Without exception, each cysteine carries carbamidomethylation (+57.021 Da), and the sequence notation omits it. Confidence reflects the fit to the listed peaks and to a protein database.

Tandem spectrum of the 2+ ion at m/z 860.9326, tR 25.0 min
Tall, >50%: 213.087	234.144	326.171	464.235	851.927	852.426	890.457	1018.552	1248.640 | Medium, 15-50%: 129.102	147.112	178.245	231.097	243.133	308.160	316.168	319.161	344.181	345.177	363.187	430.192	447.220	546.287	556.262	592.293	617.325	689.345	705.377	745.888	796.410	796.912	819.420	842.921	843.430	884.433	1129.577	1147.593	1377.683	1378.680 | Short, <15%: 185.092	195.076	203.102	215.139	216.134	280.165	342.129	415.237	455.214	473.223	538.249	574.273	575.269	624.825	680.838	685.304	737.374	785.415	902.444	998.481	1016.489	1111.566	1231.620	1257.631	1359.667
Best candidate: Q[+0.9840]TLETEKANLQTESK
How sure: very high, 99%
Modifications: deamidation on Q1 | Calculated mass: 1719.8527 Da | Precursor mass error: -1.2 ppm | Share of listed intensity explained: 81% | Bond coverage: 14 of 14 | Measured neutral mass: 1719.851 Da
Labelled peaks: 129.102 is y1-H2O; 147.112 is y1; 203.102 is a2; 213.087 is b2-H2O; 215.139 is int(TL); 216.134 is y2-H2O; 231.097 is b2; 234.144 is y2; 243.133 is int(LE); 326.171 is b3-H2O; 344.181 is b3; 345.177 is y3-H2O; 363.187 is y3; 455.214 is b4-H2O; 464.235 is y4; 473.223 is b4; 556.262 is b5-H2O; 574.273 is b5; 575.269 is y5-NH3; 592.293 is y5; 624.825 is y11^2+; 680.838 is y12-NH3^2+; 685.304 is b6-H2O; 689.345 is y12^2+; 705.377 is y6; 737.374 is y13-NH3^2+; 745.888 is y13^2+; 796.410 is y14^2+; 796.912 is y14^2+ isotope; 819.420 is y7; 851.927 is prec-H2O^2+; 852.426 is prec-NH3^2+; 884.433 is b8-H2O; 890.457 is y8; 902.444 is b8; 998.481 is b9-H2O; 1016.489 is b9; 1018.552 is y9; 1111.566 is b10-H2O; 1129.577 is b10; 1147.593 is y10; 1231.620 is y11-NH3; 1248.640 is y11; 1257.631 is b11; 1359.667 is y12-H2O; 1377.683 is y12; 1378.680 is y12 isotope

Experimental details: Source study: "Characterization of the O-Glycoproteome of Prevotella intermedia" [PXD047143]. Taxonomy: Prevotella intermedia ATCC 25611 = DSM 20706. Conditions of this sample: strain: ATCC 25611. Protease: trypsin. The mass spectrometer used for acquisition was Orbitrap Fusion Lumos.